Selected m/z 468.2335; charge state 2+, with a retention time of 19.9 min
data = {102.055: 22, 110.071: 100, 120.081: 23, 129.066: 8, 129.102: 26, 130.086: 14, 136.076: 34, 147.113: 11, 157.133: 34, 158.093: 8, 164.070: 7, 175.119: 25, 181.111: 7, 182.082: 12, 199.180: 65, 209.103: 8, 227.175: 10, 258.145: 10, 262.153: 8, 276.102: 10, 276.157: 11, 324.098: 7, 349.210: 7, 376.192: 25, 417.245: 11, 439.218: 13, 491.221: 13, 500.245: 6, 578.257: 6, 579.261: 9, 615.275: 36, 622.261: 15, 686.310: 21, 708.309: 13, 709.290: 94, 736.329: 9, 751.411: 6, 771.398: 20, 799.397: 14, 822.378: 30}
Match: ILSMDNSR 99%
Mods: none | Monoisotopic mass: 934.4542 Da | Explained intensity: 36% | Bonds covered: 7 of 7 | Protein: Keratin, type II cytoskeletal 2 epidermal (KRT2, P35908) | Specificity: one end was not made by the enzyme | Order not shown by the fragments: none
Interpreted peaks: 175.12 [y1]; 262.15 [y2]; 376.19 [y3]; 491.22 [y4]; 622.26 [y5]; 709.29 [y6]; 822.38 [y7]; 227.18 [b2]; 158.09 [y1-NH3]; 199.18 [a2]

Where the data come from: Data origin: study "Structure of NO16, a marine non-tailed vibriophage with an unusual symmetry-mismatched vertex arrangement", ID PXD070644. Species in the dataset: Vibrio anguillarum and Elsinorevirus NO16. Experimental condition: material: SDS-PAGE gel band (60 kDa) of purified phage preparation; extract: in-gel trypsin digestion. Enzyme used for proteolysis: trypsin. Instrument and fragmentation method: Orbitrap Exploris 240, HCD.